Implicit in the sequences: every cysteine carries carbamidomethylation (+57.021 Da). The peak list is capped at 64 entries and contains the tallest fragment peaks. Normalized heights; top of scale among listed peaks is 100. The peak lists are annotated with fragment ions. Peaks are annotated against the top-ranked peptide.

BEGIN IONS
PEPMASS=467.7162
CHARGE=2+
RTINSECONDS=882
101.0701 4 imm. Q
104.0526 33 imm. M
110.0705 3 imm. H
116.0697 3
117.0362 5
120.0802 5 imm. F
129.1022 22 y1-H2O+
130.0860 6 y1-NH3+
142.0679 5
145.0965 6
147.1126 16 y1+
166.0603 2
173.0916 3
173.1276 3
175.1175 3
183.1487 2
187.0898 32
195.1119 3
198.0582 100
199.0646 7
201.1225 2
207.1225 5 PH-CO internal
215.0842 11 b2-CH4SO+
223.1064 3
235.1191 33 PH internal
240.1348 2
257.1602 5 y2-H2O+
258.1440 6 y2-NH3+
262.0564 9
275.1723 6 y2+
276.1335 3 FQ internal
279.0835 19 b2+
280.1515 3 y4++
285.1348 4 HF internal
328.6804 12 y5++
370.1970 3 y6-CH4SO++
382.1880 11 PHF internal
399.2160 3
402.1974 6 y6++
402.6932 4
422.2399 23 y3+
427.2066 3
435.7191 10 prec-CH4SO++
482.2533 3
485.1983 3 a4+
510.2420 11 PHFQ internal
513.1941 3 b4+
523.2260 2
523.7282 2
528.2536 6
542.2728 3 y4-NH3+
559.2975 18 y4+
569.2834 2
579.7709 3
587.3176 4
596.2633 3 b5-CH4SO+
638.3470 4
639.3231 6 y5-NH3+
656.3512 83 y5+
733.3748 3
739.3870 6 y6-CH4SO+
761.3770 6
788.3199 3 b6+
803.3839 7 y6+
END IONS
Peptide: MM(+15.99)PHFQK
Confidence in the match: 99%
Modifications: oxidation on M2
Molecular formula: C41H63N11O10S2
Calculated monoisotopic mass: 933.4201 Da
Error: -2.4 ppm
Share of listed intensity explained: 63%
Cleavages seen: 6 of 6
Protein match: Protein disulfide-isomerase A5 (PDIA5, Q14554)
Protein positions: 188-194
Taxon: Homo sapiens
Precursor neutral mass: 933.418 Da
Residues the ladder does not order: none

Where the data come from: Species: Homo sapiens. Digestion was done with trypsin. Fragmented by HCD.